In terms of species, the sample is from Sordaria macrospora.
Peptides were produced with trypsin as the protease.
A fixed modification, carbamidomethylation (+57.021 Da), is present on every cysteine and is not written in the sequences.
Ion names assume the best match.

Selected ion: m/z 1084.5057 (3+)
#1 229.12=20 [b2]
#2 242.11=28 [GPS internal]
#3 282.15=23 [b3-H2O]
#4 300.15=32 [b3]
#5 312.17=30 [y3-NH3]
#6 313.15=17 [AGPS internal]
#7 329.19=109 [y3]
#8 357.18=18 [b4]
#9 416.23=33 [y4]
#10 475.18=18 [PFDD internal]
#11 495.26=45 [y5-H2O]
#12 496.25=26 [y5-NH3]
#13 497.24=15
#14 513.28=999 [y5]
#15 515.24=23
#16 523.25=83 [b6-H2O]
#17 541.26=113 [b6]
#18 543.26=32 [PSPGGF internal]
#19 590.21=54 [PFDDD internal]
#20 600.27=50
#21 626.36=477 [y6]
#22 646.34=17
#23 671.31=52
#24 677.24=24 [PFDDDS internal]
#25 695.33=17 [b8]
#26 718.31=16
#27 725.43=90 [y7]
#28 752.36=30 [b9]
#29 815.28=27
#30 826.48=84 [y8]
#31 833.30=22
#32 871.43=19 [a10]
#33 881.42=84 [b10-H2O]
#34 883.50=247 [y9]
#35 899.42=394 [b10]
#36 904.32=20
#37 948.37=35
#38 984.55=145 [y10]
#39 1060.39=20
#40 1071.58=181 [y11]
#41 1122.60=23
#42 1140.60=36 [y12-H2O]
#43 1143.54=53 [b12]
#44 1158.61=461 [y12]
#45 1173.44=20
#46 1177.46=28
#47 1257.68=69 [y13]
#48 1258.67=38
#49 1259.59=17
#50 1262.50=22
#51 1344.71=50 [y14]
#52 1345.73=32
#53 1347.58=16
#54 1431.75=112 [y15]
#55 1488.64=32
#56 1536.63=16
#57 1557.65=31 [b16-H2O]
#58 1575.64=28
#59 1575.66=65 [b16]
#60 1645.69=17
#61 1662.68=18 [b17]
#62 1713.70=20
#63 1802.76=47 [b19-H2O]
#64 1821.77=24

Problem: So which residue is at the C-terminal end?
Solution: It is arginine (R).

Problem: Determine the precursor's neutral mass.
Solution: 3250.495 Da, i.e. (m/z − 1.00728) × 3.

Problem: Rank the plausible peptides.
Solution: EVAGPSPGGFPFDDDSSSASSVSSTGTVIPSPGR
Probability correct: 0.99
Next best: nothing close